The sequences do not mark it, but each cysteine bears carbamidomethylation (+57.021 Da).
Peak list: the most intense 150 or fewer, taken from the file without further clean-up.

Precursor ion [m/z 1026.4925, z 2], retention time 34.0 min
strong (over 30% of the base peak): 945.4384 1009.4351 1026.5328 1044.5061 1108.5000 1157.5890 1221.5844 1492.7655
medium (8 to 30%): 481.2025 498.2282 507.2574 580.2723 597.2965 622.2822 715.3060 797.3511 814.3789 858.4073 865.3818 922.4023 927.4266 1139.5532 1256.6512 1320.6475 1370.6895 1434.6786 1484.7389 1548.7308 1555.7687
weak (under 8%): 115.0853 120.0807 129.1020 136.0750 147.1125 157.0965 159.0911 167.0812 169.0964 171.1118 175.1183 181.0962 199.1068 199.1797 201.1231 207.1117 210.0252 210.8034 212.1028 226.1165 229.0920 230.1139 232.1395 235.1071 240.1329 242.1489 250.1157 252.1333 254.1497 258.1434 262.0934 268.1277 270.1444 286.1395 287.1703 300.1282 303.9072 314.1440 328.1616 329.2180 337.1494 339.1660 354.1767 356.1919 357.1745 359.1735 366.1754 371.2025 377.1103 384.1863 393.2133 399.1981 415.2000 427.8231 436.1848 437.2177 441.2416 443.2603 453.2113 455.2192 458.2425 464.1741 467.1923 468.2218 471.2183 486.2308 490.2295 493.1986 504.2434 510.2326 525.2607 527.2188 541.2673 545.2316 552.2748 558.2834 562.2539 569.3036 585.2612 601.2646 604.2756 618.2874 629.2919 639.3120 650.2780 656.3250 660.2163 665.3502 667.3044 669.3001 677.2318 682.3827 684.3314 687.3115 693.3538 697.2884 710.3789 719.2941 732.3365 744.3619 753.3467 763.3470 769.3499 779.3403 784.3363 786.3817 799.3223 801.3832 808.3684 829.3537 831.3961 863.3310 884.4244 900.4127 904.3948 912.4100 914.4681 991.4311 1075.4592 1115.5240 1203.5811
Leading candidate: FSPTANNVIVSGGWDNM[Oxidation]VK (confidence 99%)
Chemical formula: C90H138N24O29S | Monoisotopic mass: 2050.9782 Da | Intensity explained: 74% | Order not fixed by the main ion series: F1-S2, P3-A5, M17-V18
Matched peaks:
- y(1), 147.1125
- y(3), 393.2133
- y(4), 507.2574
- y(5), 622.2822
- y(6), 808.3684
- y(7), 865.3818
- y(8), 922.4023
- y(9), 1009.4351
- y(10), 1108.5000
- y(11), 1221.5844
- y(12), 1320.6475
- y(13), 1434.6786
- y(14), 1548.7308
- b(2), 235.1071
- b(5), 504.2434
- b(6), 618.2874
- b(7), 732.3365
- b(8), 831.3961
- y(1)-18, 129.1020
- y(3)-64, 329.2180
- y(4)-64, 443.2603
- y(4)-17, 490.2295
- y(5)-64, 558.2834
- y(5)-18, 604.2756
- y(6)-64, 744.3619
- y(8)-64, 858.4073
- y(8)-18, 904.3948
- y(9)-64, 945.4384
- y(9)-18, 991.4311
- y(10)-64, 1044.5061
- y(11)-64, 1157.5890
- y(11)-18, 1203.5811
- y(12)-64, 1256.6512
- y(13)-64, 1370.6895
- y(14)-64, 1484.7389
- y(15)-64, 1555.7687
- y(15)-18^2, 801.3832
- b(3)-18, 314.1440
- b(4)-18, 415.2000
- b(5)-18, 486.2308
- b(6)-17, 601.2646
- b(7)-17, 715.3060
- b(8)-17, 814.3789
- a(2), 207.1117
- internal PTA-18, 252.1333
- internal SPT-18, 268.1277
- internal PTA, 270.1444
- internal SPT, 286.1395
- internal ANN, 300.1282
- internal NNV, 328.1616
- internal SPTA, 357.1745
- internal DNM[Oxidation], 377.1103
- internal PTAN, 384.1863
- internal ANNV, 399.1981
- internal NNVI, 441.2416
- internal PTANN, 498.2282
- internal PTANNV, 597.2965
- immonium F, 120.0807
- immonium W, 159.0911

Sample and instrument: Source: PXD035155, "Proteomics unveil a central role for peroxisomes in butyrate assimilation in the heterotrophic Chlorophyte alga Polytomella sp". The origin of the sample is Polytomella sp. SAG 198.80. Recorded for this sample: strain: SAG 198.80; material: cells; medium: HBP medium with butyrate (1 gC/L); time: exponential growth phase. Peptides were produced with trypsin as the protease. Note that the instrument was Q Exactive HF.